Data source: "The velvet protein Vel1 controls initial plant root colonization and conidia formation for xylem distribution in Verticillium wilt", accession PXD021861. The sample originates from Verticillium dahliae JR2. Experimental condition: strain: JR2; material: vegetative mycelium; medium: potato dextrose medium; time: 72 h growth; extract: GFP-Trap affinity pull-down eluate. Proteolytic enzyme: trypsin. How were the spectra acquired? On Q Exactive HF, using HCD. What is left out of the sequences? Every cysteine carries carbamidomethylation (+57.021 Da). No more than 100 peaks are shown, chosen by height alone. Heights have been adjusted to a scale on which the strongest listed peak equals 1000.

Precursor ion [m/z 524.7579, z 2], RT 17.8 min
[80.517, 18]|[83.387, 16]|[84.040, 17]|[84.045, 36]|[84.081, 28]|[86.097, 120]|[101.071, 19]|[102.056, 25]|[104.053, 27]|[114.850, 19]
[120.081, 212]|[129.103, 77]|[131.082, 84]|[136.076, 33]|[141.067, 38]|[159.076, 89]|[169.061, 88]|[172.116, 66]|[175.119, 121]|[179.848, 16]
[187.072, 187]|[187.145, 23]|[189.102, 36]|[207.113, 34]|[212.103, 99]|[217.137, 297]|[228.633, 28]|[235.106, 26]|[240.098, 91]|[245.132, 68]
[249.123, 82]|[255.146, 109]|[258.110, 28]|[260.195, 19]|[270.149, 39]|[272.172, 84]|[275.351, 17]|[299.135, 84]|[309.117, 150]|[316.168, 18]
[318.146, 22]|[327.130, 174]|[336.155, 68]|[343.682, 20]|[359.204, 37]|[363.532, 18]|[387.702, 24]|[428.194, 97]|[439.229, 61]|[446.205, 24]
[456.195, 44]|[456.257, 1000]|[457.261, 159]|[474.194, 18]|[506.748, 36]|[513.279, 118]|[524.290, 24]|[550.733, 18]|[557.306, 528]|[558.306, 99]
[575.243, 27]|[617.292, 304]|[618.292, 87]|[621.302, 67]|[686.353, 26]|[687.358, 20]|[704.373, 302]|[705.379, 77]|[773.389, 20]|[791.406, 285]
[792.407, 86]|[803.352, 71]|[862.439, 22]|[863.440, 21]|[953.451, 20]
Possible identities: {"EGASFTPSPR": 0.99}
Chemical formula: C45H69N13O16
Precursor mass error: +2.6 ppm
Explained intensity: 63%
Bonds covered: 8 of 9
Source protein: Protein phosphatase PP2A regulatory subunit A (BJF96_g4544, A0A2J8EHM3)
Species: Verticillium dahliae
Precursor neutral mass: 1047.501 Da
Annotation:
y4: 456.257
y5: 557.306
y6: 704.373
y7: 791.406
Imm-F: 120.081
b2: 187.072
b4-18: 327.130
y4 M+1: 457.261
y1: 175.119
y2-17: 255.146
y5 M+1: 558.306
b3-18: 240.098
a2: 159.076
b2-18: 169.061
y7 M+1: 792.407
y2: 272.172
internal FT: 249.123
y6 M+1: 705.379
internal SFT: 336.155
y4-17: 439.229
y5-18(2+): 270.149
y3: 359.204
Imm-E-18: 84.045
b3: 258.110
b6-18: 575.243
a1: 102.056
y8: 862.439
internal SFT-18: 318.146
y8 M+1: 863.440
y7-18: 773.389
y6-18(2+): 343.682
b5-18: 474.194